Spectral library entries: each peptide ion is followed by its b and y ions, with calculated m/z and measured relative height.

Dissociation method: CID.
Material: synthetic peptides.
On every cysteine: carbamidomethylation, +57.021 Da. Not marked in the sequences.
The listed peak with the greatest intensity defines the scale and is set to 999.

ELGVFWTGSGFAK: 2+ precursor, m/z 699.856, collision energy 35
218.150 10 y(2)
243.134 40 b(2)
300.155 30 b(3)
334.174 20 y(7)(2+)
365.218 20 y(3)
399.224 80 b(4)
422.240 50 y(4)
500.748 70 y(9)(2+)
509.272 40 y(5)
546.292 80 b(5)
550.282 10 y(10)(2+)
566.293 190 y(6)
578.793 40 y(11)(2+)
635.335 20 y(12)(2+)
667.341 370 y(7)
732.372 80 b(6)
833.419 30 b(7)
853.420 549 y(8)
890.441 10 b(8)
977.473 20 b(9)
1000.489 999 y(9)
1034.494 10 b(10)
1099.557 30 y(10)
1156.579 120 y(11)
1181.563 20 b(11)
1252.600 20 b(12)

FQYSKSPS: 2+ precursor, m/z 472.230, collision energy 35
203.103 50 y(2)
276.134 559 b(2)
290.135 30 y(3)
398.695 60 y(7)(2+)
418.230 30 y(4)
419.708 60 b(7)(2+)
439.198 120 b(3)
505.262 170 y(5)
526.230 10 b(4)
654.325 30 b(5)
668.325 999 y(6)
741.357 80 b(6)

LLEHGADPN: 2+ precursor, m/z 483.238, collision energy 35
227.175 110 b(2)
230.114 719 y(2)
345.140 170 y(3)
356.218 20 b(3)
416.178 10 y(4)
417.211 490 b(8)(2+)
426.696 120 y(8)(2+)
493.277 40 b(4)
550.298 10 b(5)
610.258 60 y(6)
621.336 240 b(6)
736.362 999 b(7)
739.301 180 y(7)
833.415 90 b(8)
852.385 30 y(8)

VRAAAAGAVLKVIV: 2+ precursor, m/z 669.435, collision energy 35
384.230 20 b(9)(2+)
440.772 30 b(10)(2+)
458.334 30 y(4)
469.288 20 b(5)
504.819 80 b(11)(2+)
540.325 100 b(6)
554.353 999 b(12)(2+)
571.418 20 y(5)
597.347 150 b(7)
610.896 629 b(13)(2+)
619.901 40 y(13)(2+)
767.452 240 b(9)
880.536 380 b(10)
1008.631 110 b(11)
1107.700 10 b(12)

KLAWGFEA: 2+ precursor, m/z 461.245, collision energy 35
219.098 170 y(2)
242.186 100 b(2)
313.223 440 b(3)
352.200 100 b(6)(2+)
366.166 70 y(3)
416.721 999 b(7)(2+)
423.187 320 y(4)
499.303 539 b(4)
556.324 130 b(5)
609.267 450 y(5)
680.304 140 y(6)
703.393 589 b(6)
793.388 40 y(7)
832.435 919 b(7)